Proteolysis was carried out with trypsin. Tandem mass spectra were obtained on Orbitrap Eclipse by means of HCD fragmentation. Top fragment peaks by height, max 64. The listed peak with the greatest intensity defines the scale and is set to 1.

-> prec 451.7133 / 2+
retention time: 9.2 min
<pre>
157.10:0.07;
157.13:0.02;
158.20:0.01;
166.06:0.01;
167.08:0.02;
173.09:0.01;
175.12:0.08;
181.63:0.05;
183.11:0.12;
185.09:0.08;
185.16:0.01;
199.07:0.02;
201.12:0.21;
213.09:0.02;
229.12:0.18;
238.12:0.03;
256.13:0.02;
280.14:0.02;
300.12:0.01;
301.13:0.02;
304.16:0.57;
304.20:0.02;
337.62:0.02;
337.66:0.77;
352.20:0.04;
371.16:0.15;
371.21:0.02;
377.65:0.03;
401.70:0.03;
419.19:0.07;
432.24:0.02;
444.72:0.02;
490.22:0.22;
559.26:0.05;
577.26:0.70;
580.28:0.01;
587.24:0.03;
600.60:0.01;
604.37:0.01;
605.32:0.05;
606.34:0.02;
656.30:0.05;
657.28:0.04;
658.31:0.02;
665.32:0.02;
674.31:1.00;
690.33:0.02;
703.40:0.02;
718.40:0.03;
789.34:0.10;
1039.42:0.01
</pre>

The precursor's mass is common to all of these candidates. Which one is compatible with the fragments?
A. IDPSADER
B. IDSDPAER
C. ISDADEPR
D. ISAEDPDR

A
b and y ions matched: 9 for A, 6 for B, 3 for C and 3 for D.

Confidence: near certain
Interpreted peaks:
m/z 157.10: internal-PS-CO
m/z 167.08: internal-PS-H2O
m/z 175.12: y1
m/z 185.09: internal-PS
m/z 201.12: a2
m/z 213.09: internal-DP
m/z 229.12: b2
m/z 238.12: internal-PSA-H2O
m/z 256.13: internal-PSA
m/z 300.12: internal-DPS
m/z 304.16: y2
m/z 337.66: y6(2+)
m/z 371.16: internal-DPSA
m/z 419.19: y3
m/z 490.22: y4
m/z 577.26: y5
m/z 656.30: y6-H2O
m/z 657.28: y6-NH3
m/z 674.31: y6
m/z 789.34: y7